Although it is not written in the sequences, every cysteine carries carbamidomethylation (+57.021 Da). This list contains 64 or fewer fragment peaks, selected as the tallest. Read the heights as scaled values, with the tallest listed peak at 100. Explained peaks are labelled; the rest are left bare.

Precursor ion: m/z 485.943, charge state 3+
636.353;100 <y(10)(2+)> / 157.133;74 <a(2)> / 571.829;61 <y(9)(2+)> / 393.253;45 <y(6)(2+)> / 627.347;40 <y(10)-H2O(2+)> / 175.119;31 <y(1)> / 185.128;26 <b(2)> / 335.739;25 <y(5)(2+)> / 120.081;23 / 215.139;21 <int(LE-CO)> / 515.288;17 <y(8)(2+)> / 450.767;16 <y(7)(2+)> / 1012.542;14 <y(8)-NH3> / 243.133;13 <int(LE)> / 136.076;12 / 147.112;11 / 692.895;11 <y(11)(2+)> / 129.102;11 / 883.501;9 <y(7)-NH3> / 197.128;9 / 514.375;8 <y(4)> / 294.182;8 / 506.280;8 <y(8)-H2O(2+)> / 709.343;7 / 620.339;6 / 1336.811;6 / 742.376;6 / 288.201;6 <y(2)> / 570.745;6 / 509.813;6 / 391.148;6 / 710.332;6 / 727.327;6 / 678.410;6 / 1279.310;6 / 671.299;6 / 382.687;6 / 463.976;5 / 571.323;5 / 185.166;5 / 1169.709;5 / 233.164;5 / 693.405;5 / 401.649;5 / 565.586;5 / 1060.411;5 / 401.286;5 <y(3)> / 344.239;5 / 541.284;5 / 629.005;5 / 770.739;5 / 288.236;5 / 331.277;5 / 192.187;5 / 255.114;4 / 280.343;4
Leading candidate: ALELEN(+0.98)DRLLLR
ID confidence: firm
Elemental formula: C63H110N18O21
Protein match: Lamin-B2 (Lmnb2, P21619)
Organism: Mus musculus
Order taken from the database: none

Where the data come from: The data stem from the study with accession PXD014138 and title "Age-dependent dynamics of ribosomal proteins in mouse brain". The sample originates from Mus musculus. Ribosome-enriched fractions briefly run into 1D SDS gel, reduced (DTT), alkylated (iodoacetamide), in-gel trypsin digested; nano-LC on 500 mm x 75 µm C18 column (Ultimate 3000) with Orbitrap Fusion, DDA and DIA acquisition. Experimental condition: strain: CD-1 IGS. The proteins underwent trypsin digestion. What were the spectra measured on? Orbitrap Fusion.